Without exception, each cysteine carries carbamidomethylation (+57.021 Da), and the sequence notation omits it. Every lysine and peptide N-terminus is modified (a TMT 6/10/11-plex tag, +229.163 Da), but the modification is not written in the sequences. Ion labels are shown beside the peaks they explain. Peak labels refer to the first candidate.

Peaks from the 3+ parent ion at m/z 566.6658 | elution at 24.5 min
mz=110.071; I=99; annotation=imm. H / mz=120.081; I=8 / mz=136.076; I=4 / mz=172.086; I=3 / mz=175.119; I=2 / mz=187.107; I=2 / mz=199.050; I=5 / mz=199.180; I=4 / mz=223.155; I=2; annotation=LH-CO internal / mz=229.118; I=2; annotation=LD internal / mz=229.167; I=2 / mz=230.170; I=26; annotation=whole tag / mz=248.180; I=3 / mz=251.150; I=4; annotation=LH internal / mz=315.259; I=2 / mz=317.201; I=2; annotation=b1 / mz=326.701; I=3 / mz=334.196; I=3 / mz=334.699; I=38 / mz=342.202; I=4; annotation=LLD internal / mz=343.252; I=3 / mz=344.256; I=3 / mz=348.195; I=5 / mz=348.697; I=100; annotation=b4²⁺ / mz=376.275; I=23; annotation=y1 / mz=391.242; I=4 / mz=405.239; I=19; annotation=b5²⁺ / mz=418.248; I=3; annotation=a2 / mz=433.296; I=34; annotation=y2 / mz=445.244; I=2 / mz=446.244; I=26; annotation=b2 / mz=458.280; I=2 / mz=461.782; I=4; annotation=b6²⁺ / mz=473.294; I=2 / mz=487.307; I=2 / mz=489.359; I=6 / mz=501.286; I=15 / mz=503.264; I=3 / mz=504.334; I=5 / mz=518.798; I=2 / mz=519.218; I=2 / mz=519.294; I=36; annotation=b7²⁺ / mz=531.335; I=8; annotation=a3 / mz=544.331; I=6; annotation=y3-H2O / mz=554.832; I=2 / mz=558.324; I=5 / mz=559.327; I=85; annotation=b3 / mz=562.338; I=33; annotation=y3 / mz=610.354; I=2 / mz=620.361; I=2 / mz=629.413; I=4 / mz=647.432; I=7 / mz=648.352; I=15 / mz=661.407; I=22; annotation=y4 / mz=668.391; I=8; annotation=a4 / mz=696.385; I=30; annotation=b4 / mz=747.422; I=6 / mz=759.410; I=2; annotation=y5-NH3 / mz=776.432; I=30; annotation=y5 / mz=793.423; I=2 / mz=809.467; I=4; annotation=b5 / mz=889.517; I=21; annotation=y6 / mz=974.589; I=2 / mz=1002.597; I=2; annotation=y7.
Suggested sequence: SELHLLDVEGK, probability 99%
Calculated mass: 1696.9765 Da
Matched intensity: 78%
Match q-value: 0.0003
Protein's organism: Gallus gallus
Residues whose order the peaks leave open: none

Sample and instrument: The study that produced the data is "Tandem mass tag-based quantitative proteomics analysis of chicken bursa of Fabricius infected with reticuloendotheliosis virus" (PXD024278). Taxonomy: Gallus gallus. Experimental condition: strain: specific-pathogen-free chicken; material: bursa of Fabricius; fraction: 8. Enzyme: trypsin. Spectra were acquired by HCD fragmentation; the instrument was Q Exactive Plus.